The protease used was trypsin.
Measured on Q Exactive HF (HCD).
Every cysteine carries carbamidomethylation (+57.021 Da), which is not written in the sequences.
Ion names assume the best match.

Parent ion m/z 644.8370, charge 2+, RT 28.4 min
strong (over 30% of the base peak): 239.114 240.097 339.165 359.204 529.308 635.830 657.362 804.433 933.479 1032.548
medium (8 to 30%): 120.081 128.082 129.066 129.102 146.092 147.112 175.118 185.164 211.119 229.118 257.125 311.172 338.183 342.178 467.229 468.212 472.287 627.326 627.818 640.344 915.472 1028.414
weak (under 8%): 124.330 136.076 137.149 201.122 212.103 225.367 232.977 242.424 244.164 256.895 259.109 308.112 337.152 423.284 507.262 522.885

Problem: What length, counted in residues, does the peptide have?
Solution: A total of 11 residues.

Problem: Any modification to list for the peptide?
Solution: No reportable modification.

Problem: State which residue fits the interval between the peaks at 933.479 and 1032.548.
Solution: Spacing 99.069 -> valine (V), residue mass 99.068.

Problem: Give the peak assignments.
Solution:
mz,ion
175.118,y1 +R
359.204,y3 +PS
472.287,y4 +L
529.308,y5 +G
657.362,y6 +Q
804.433,y7 +F
933.479,y8 +E
1032.548,y9 +V
257.125,b2 +QQ
342.178,y3-NH3
640.344,y6-NH3
915.472,y8-H2O
239.114,b2-H2O
240.097,b2-NH3
338.183,b3-H2O
339.165,b3-NH3
467.229,b4-H2O
468.212,b4-NH3
635.830,parent-H2O++
201.122,int(VE-CO)
229.118,int(VE)
120.081,Imm-F

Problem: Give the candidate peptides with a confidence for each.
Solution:
#1 QQVEFQGLPSR: 0.99

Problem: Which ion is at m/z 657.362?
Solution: The identity of the m/z 657.362 peak is y6: the last 6 residues (QGLPSR), charge 1+.

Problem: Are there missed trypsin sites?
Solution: There are none.

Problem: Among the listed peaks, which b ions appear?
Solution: b2.